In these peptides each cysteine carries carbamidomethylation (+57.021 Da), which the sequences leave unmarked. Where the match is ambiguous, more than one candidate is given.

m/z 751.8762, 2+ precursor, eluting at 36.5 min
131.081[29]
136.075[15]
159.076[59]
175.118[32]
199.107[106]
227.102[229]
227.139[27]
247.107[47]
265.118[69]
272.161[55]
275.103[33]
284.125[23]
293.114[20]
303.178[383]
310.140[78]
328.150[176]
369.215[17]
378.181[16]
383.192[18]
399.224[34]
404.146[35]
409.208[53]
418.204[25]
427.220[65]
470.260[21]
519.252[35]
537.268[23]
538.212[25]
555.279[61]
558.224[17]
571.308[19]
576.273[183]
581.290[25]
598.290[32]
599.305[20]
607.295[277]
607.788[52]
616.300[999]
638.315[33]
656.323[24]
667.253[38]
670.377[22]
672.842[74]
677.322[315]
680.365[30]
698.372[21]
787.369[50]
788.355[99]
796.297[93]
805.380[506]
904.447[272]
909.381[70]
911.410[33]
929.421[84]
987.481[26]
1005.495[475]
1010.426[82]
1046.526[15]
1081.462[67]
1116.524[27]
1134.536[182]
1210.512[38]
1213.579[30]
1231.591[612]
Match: TGLPETVQTGTDQR
Probability: 0.99
Formula: C61H103N19O25 | Precursor error: +0.4 ppm | Bonds covered: 12 of 13 | Observed mass: 1501.738 Da | Order not fixed by the main ion series: T1-G2
Ion assignments: 131.08 a(2), 159.08 b(2), 175.12 y(1), 199.11 int PE-28, 227.10 int PE, 272.16 b(3), 303.18 y(2), 310.14 int PET-18, 328.15 int PET, 369.22 b(4), 418.20 y(3), 427.22 int PETV, 519.25 y(4), 555.28 int PETVQ, 571.31 a(6), 576.27 y(5), 581.29 b(6)-18, 599.31 b(6), 607.30 y(11)-18^2, 607.79 y(11)-17^2, 616.30 y(11)^2, 656.32 int PETVQT, 670.38 a(7), 672.84 y(12)^2, 677.32 y(6), 680.37 b(7)-18, 698.37 b(7), 787.37 y(7)-18, 788.36 y(7)-17, 805.38 y(7), 904.45 y(8), 987.48 y(9)-18, 1005.50 y(9), 1116.52 y(10)-18, 1134.54 y(10), 1213.58 y(11)-18, 1231.59 y(11)

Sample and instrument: The sample was sourced from Lathyrus oleraceus. Recorded for this sample: material: chloroplast membrane fraction; extract: sucrose gradient membrane fraction, in-gel tryptic digest. Digest: trypsin. Instrument of acquisition: Orbitrap Eclipse.